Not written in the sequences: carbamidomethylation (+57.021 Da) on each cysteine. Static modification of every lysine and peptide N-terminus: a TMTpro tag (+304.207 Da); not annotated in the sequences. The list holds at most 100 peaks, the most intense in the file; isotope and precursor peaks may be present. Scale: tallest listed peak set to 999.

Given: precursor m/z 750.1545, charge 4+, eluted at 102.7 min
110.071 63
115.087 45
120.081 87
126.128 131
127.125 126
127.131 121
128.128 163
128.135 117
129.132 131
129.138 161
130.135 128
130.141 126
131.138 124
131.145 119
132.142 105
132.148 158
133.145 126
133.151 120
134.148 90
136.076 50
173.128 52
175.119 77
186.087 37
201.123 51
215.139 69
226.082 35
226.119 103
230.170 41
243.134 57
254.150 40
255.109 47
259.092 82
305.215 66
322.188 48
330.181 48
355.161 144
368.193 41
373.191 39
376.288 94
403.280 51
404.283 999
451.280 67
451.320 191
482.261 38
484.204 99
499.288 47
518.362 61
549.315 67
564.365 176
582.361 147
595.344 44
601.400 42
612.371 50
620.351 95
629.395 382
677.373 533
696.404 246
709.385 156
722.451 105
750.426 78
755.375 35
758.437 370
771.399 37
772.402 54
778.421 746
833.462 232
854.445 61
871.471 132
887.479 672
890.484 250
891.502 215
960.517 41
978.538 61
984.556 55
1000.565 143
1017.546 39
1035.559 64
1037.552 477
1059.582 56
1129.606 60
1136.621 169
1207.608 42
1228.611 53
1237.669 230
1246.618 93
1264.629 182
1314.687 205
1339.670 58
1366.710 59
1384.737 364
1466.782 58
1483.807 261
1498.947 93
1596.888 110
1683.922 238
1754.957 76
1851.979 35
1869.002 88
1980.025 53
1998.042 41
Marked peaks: 451.320: y1 +K; 582.361: y2 +M; 696.404: y3 +N; 833.462: y4 +H; 890.484: y5 +G; 1037.552: y6 +F; 1136.621: y7 +V; 1237.669: y8 +T; 1384.737: y9 +F; 1483.807: y10 +V; 1596.888: y11 +L; 1683.922: y12 +S; 1754.957: y13 +A; 1869.002: y14 +N; 1998.042: y15 +E; 404.283: b1 +V; 629.395: b3 +PQ; 758.437: b4 +E; 887.479: b5 +E; 1000.565: b6 +L; 1129.606: b7 +E; 1314.687: b9 +NA; 1466.782: y10-NH3; 1851.979: y14-NH3; 1980.025: y15-H2O; 612.371: b3-NH3; 376.288: a1; 601.400: a3; 173.128: SL-CO internal; 186.087: NA internal; 201.123: SL internal; 215.139: EL-CO internal; 226.119: PQ internal; 243.134: EL internal; 259.092: EE internal; 355.161: PQE internal; 484.204: PQEE internal; 110.071: H immonium; 120.081: F immonium; 305.215: whole tag; 126.128: reporter ion; 127.125: reporter ion; 127.131: reporter ion; 128.128: reporter ion; 128.135: reporter ion; 129.132: reporter ion; 129.138: reporter ion; 130.135: reporter ion; 130.141: reporter ion; 131.138: reporter ion; 131.145: reporter ion; 132.142: reporter ion; 132.148: reporter ion; 133.145: reporter ion; 133.151: reporter ion; 134.148: reporter ion
Putative peptide: VPQEELENASLVFTVFGHNMK
Confidence in the match: secure
PTMs: only the fixed ones
Chemical formula: C123[13C]14H215N29[15N]4O39S
Monoisotopic mass: 2996.5927 Da
Bond coverage: 19 of 20
Protein: Synaptotagmin-17 (Syt17, Q62807)

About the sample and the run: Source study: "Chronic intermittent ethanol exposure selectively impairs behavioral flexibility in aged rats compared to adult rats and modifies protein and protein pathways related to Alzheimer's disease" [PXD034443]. Species sampled: Rattus norvegicus. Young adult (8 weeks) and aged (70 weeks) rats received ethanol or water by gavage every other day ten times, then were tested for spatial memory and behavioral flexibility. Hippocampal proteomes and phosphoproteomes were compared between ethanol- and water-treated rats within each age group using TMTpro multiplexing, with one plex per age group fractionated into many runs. The sample: material: hippocampus; time: young adult (8 weeks old at start); tmt mix: ethanol gavage and water gavage rats; fraction: 9. The protein sample was treated with trypsin for digestion. MS/MS acquired on Q Exactive HF.